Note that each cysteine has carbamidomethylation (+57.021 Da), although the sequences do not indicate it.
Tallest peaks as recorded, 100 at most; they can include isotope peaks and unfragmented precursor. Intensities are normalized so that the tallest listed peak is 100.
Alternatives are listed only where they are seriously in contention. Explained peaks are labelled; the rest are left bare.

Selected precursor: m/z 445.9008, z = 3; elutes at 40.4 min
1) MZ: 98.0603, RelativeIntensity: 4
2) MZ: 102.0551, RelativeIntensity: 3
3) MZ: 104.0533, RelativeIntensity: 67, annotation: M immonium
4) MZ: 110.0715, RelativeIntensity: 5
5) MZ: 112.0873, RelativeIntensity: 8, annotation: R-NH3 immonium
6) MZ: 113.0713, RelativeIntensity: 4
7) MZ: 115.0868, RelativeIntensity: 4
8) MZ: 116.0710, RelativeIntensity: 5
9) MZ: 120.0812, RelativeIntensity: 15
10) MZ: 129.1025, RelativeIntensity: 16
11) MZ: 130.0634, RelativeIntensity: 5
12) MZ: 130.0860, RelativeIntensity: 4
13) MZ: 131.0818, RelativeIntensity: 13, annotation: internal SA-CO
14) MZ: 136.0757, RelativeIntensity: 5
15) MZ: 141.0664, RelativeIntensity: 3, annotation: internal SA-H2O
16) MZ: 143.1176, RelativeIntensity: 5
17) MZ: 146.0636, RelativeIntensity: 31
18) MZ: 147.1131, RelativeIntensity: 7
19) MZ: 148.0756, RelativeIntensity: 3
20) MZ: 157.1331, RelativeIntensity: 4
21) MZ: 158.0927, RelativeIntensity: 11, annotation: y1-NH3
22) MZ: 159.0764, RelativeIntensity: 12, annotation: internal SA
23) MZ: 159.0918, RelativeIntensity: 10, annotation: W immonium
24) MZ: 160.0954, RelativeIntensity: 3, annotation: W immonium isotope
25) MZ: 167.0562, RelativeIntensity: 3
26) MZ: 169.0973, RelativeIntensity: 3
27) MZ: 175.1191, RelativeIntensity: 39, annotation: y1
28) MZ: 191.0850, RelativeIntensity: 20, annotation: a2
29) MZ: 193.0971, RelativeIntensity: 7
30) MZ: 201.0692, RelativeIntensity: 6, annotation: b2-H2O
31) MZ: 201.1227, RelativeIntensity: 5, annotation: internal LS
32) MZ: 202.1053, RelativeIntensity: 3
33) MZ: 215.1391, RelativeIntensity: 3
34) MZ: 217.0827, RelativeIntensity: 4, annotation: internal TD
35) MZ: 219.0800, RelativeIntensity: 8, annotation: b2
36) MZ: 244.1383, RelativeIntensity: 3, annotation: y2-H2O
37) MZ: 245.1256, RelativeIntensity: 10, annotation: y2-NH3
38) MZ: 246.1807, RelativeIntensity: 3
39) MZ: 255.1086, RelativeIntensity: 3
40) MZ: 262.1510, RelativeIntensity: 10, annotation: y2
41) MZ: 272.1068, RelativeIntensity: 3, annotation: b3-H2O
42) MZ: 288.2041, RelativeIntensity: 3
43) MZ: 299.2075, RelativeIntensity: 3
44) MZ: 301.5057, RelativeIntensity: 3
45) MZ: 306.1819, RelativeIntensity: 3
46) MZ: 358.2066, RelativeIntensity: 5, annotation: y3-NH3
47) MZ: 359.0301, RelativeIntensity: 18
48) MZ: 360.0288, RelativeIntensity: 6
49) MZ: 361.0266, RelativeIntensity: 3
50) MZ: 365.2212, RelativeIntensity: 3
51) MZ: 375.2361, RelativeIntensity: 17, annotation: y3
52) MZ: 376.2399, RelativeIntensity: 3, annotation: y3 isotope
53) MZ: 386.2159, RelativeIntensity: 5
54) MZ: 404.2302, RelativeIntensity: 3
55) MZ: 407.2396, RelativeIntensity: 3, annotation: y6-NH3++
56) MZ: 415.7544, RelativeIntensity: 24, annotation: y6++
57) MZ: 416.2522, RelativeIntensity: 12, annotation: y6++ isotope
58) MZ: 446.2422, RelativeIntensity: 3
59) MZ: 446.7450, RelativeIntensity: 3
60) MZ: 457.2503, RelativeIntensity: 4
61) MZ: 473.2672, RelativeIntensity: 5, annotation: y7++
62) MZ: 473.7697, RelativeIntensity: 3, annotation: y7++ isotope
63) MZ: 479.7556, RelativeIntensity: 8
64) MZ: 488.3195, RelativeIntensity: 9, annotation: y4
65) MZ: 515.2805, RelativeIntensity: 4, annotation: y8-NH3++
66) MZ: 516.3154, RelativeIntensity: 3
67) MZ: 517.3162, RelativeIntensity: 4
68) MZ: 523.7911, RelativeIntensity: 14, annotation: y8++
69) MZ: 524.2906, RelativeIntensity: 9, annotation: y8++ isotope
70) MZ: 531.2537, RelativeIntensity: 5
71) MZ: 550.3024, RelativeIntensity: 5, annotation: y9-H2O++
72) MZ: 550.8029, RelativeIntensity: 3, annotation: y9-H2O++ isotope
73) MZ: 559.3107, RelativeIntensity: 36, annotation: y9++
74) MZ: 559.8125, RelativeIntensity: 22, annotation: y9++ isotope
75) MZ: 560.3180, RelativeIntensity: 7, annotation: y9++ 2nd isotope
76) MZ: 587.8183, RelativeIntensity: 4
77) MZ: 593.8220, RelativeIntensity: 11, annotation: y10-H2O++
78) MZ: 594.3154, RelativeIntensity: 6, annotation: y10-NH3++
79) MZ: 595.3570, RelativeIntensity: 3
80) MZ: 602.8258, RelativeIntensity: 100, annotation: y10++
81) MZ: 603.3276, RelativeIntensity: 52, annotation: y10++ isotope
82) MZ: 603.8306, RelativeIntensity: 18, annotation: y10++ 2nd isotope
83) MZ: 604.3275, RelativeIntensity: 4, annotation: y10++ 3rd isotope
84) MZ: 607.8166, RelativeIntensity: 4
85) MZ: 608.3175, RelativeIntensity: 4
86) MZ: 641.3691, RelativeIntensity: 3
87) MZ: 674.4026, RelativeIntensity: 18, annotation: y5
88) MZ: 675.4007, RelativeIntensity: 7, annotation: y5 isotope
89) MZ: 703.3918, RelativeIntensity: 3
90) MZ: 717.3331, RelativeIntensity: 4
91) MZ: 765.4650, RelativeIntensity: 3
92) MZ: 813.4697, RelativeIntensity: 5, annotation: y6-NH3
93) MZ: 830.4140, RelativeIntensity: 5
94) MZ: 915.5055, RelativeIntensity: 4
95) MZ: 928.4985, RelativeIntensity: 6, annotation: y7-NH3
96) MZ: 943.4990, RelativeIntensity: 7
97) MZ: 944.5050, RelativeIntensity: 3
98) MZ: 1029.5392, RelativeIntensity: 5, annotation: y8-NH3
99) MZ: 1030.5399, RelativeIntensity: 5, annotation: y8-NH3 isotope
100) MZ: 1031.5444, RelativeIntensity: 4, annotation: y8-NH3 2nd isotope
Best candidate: MSATDRWILSR
Confidence: firm, 99%
PTMs: none | Elemental formula: C57H94N18O17S | Calculated monoisotopic mass: 1334.6765 Da | Share of listed intensity explained: 71% | Bonds covered: 10 of 10 | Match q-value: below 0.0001 | Observed mass: 1334.681 Da | Order not shown by the fragments: none
Further peaks fit a co-eluting peptide: RIPEVVAIAGGPR, 3+, precursor 445.60. Ions: y4 386.2159, y5 457.2503, b5 595.3570, y7 641.3691, b7 765.4650

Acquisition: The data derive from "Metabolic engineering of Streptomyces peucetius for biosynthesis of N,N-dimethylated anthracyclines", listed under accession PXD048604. This sample is of Streptomyces peucetius subsp. caesius origin. The proteins were cleaved with trypsin. Instrument: Q Exactive HF, HCD.